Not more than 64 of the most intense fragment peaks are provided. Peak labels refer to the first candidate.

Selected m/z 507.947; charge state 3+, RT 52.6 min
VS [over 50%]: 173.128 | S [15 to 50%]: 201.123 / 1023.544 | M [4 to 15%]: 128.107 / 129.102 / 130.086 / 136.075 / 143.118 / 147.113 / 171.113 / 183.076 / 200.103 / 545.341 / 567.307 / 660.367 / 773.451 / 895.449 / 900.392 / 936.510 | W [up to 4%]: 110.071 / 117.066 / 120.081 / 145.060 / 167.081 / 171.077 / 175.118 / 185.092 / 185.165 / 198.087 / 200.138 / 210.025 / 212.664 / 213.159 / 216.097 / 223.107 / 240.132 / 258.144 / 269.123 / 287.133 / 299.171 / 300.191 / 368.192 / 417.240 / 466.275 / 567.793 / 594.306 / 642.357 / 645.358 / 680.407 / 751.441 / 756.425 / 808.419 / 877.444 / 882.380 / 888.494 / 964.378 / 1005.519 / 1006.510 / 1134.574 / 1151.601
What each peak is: y_1-H2O = 129.102 | y_1-NH3 = 130.086 | immonium Y = 136.075 | internal VA-CO = 143.118 | y_1 = 147.113 | internal VA = 171.113 | a_2 = 173.128 | internal LV-CO = 185.165 | internal QS-H2O = 198.087 | internal AQ = 200.103 | b_2 = 201.123 | internal LV = 213.159 | internal QS = 216.097 | y_2-H2O = 258.144 | internal AQS-H2O = 269.123 | internal AQS = 287.133 | internal VAQ = 299.171 | b_3 = 300.191 | y_4 = 545.341 | y_9-NH3++ = 567.793 | y_5-H2O = 642.357 | y_5 = 660.367 | y_6-NH3 = 756.425 | y_6 = 773.451 | y_7 = 936.510 | y_8-NH3 = 1006.510 | y_8 = 1023.544 | y_9-NH3 = 1134.574 | y_9 = 1151.601
Candidate: SLVAQSYIDRIEK, 99%
Calculated monoisotopic mass: 1520.8199 Da | Bond coverage: 9 of 12 | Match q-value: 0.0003 | Order not fixed by the main ion series: S1-L2, R10-E12

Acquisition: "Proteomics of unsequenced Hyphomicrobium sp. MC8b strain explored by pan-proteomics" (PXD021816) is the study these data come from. In terms of species, the sample is from Hyphomicrobium sp. MC8b. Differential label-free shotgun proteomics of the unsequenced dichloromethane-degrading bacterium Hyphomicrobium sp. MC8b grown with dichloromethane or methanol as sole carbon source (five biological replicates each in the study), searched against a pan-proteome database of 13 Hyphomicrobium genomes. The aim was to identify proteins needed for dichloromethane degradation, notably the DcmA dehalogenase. Experimental condition: strain: MC8b; material: cells; medium: mineral minimal medium; time: exponential phase; genome: PRJEB40967. Protease: trypsin. Acquisition instrument: Q Exactive HF.